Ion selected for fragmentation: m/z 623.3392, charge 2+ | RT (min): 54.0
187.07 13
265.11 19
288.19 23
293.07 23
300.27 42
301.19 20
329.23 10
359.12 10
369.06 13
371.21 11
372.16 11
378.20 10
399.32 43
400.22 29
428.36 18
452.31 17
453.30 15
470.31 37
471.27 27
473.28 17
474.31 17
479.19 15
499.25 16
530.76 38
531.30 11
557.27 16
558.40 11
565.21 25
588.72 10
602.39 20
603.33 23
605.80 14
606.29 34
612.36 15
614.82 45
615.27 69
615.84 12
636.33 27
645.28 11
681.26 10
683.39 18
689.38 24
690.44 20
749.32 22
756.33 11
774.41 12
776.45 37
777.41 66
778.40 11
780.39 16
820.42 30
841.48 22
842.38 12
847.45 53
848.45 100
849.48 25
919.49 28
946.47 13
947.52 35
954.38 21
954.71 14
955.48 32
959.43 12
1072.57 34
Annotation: b2+ = 187.07, y2+ = 288.19, b3+ = 300.27, y3+ = 359.12, a4+ = 371.21, b4+ = 399.32, b5-H2O+ = 452.31, b5+ = 470.31, y4+ = 473.28, y10++ = 530.76, b6+ = 557.27, y5+ = 602.39, parent-H2O++ = 614.82, y6+ = 689.38, y7+ = 776.45, y8+ = 847.45, y9+ = 946.47
Suggested sequence: SVLVASSENAIR
Conf.: 0.99
Formula: C52H92N16O19; Precursor mass error: -6.9 ppm; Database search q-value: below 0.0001; Protein match: phosphoglycerate mutase (2,3-diphosphoglycerate-dependent) (AB1Y20_013075, A0AB34IKE2); Location: 532-543; Observed mass: 1244.664 Da; Residues the ladder does not order: S1-V2, I11-R12

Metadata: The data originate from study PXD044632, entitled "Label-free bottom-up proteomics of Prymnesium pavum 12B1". The sample derives from Prymnesium parvum. Conditions of this sample: strain: 12B1; material: lyophilized cell pellet; extract: tryptic peptides (urea/SDS lysate). Proteins were cut into peptides with trypsin. Peptides were fragmented with CID and the spectra were recorded on Orbitrap Fusion. MS2 resolution: low (0.5 m/z tolerance).